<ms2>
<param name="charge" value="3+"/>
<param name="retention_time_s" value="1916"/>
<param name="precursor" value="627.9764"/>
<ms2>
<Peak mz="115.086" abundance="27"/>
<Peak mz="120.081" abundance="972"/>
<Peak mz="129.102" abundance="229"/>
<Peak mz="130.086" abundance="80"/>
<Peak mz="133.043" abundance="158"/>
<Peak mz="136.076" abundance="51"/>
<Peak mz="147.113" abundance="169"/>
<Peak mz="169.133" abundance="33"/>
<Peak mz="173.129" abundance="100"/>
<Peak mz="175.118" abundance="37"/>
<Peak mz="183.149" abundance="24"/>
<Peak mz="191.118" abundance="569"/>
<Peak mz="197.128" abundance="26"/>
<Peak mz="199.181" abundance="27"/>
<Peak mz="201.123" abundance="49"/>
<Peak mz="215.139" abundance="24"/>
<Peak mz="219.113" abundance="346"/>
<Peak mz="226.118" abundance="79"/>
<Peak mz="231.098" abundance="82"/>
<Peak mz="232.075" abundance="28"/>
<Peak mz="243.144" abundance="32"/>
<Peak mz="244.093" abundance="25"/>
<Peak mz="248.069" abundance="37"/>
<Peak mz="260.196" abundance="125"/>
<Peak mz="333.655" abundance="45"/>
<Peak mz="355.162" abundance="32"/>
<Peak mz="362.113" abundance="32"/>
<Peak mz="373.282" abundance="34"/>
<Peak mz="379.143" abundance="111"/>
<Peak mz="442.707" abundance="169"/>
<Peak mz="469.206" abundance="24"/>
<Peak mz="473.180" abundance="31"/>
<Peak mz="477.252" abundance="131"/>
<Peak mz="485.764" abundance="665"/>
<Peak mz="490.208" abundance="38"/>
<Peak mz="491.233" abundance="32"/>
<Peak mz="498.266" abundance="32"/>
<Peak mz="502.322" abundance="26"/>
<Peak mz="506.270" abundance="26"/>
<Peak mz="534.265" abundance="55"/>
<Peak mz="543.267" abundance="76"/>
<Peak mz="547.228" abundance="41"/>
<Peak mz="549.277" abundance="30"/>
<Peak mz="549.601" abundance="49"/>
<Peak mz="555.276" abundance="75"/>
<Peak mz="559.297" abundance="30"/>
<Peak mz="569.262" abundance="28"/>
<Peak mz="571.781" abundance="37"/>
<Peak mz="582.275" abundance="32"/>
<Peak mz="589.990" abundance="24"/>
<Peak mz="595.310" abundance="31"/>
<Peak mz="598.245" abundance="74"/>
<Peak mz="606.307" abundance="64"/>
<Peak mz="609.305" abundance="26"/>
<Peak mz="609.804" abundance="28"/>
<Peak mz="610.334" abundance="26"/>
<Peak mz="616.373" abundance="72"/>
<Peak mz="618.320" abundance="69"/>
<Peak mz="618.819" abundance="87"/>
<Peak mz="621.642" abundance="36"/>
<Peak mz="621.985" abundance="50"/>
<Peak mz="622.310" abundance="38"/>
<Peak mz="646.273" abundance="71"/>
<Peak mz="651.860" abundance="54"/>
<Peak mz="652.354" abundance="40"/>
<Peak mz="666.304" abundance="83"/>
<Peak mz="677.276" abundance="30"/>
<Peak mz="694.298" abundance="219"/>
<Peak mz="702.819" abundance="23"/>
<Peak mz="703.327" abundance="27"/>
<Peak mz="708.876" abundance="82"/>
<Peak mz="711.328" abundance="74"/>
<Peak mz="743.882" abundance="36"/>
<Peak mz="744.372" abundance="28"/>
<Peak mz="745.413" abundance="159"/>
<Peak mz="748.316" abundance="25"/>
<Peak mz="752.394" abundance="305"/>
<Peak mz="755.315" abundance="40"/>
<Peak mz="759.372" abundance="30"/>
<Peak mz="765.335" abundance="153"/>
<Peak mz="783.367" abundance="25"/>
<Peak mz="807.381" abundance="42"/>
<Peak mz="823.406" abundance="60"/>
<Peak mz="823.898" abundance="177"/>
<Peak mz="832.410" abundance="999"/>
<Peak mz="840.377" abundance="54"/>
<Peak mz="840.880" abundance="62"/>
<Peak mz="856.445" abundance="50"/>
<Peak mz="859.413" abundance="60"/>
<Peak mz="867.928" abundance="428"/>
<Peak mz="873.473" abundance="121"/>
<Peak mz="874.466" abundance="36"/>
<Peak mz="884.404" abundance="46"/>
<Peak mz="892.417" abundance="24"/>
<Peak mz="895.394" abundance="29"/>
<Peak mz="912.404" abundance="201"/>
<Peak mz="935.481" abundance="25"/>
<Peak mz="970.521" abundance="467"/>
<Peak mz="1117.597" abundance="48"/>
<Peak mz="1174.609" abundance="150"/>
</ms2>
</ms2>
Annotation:
y1 +K 147.11
y2 +I 260.20
y3 +I 373.28
y4 +E 502.32
y5 +N 616.37
y6 +E 745.41
y7 +Q 873.47
y8 +P 970.52
y8++ 485.76
y9 +F 1117.60
y9++ 559.30
y10 +G 1174.61
y11++ +K 651.86
y12++ +N 708.88
y13++ +S 752.39
y14++ +C[Carbamidomethyl] 832.41
y14+++ 555.28
y15++ +A 867.93
b2 +FA 219.11
b3 +C[Carbamidomethyl] 379.14
b7 765.34
b8 +F 912.40
b10++ +PQ 569.26
y1-H2O 129.10
y1-NH3 130.09
y7-NH3 856.45
y8-NH3++ 477.25
y13-NH3++ 743.88
y14-H2O++ 823.41
y14-NH3++ 823.90
b7-NH3 748.32
a2 191.12
a8 884.40
int PQ 226.12
int AC[Carbamidomethyl] 232.08
int NK 243.14
int EN 244.09
int C[Carbamidomethyl]S 248.07
int PQE 355.16
int C[Carbamidomethyl]SN 362.11
int PQEN 469.21
int C[Carbamidomethyl]SNK 490.21
int PQENE 598.25
int PQENEI 711.33
F immonium 120.08
C(cam) immonium 133.04
First choice: FAC[Carbamidomethyl]SNKGFPQENEIIK, probability 99%
Elemental formula: C83H128N22O26S
Monoisotopic mass: 1880.9091 Da
Error: -0.9 ppm
Observed mass: 1880.907 Da
Order not shown by the fragments: none

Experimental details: Recorded for this sample: run type: standard. Fragmentation type: HCD. Sample: chemically synthesised peptides.